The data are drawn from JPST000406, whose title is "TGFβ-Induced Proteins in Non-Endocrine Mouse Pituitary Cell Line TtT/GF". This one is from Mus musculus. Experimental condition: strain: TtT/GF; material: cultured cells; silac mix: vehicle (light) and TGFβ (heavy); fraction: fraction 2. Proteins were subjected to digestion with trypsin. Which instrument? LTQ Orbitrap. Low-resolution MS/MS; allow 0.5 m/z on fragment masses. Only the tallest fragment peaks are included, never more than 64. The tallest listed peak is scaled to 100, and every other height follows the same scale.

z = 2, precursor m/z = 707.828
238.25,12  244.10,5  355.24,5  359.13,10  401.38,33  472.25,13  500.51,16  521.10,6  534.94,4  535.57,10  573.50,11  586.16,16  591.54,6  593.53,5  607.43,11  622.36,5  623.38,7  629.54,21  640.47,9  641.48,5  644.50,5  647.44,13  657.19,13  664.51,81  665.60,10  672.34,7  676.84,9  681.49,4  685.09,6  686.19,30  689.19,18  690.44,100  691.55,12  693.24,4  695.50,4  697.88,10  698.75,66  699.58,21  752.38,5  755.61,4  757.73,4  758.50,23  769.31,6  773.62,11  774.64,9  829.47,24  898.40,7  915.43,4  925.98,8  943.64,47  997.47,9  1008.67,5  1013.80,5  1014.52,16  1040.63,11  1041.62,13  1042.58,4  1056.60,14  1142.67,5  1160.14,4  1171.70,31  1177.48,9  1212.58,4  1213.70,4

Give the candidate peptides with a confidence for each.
{"NEDLNAEEVYGR[Label:13C(6)]": "firm, 99%"}

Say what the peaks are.
238.25 = y2 +GR[Label:13C(6)]; 401.38 = y3 +Y; 500.51 = y4 +V; 629.54 = y5 +E; 758.50 = y6 +E; 829.47 = y7 +A; 943.64 = y8 +N; 1056.60 = y9 +L; 1171.70 = y10 +D; 244.10 = b2 +NE; 359.13 = b3 +D; 472.25 = b4 +L; 915.43 = b8; 1014.52 = b9 +V; 1177.48 = b10 +Y; 769.31 = b7-NH3; 898.40 = b8-NH3; 997.47 = b9-NH3; 698.75 = p-H2O++

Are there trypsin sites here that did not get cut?
Zero.

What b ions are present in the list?
b2, b3, b4, b8, b9 and b10.

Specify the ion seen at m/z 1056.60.
That peak, m/z 1056.60, is y9: the last 9 residues (LNAEEVYGR), charge 1+.

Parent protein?
Lanosterol 14-alpha demethylase (Cyp51a1, Q8K0C4), residues 122 to 133.